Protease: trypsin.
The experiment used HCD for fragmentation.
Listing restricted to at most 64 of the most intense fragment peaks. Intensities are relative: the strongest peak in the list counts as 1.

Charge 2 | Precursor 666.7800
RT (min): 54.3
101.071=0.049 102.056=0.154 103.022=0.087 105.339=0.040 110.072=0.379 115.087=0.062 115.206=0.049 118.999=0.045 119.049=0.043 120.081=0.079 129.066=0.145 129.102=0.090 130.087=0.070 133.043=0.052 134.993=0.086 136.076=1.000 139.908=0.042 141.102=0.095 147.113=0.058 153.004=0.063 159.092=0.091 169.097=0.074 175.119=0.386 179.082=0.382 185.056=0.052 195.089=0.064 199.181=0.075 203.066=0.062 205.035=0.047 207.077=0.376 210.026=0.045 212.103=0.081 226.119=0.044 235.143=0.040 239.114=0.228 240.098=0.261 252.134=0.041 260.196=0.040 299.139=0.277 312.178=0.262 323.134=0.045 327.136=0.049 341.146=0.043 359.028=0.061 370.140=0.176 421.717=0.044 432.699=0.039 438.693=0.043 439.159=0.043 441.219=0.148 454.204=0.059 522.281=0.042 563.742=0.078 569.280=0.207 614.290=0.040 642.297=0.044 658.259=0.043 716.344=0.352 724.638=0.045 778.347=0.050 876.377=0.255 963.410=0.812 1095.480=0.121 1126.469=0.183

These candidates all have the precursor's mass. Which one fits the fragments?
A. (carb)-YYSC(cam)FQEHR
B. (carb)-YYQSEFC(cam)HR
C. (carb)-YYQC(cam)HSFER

A - (carb)-YYSC(cam)FQEHR. Count the b and y ions that match: 12 for A, 7 for B and 6 for C.

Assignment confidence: 99%
Annotated peaks:
Imm-Q 101.071
Imm-E 102.056
Imm-H 110.072
Imm-F 120.081
Imm-C(cam) 133.043
Imm-Y 136.076
y1 175.119
a1 179.082
b1 207.077
y2 312.178
b2 370.140
y6 2+ 438.693
b3-H2O 439.159
y3 441.219
y8 2+ 563.742
y4 569.280
prec-NH3 2+ 658.259
y5 716.344
y6 876.377
y7 963.410
y8 1126.469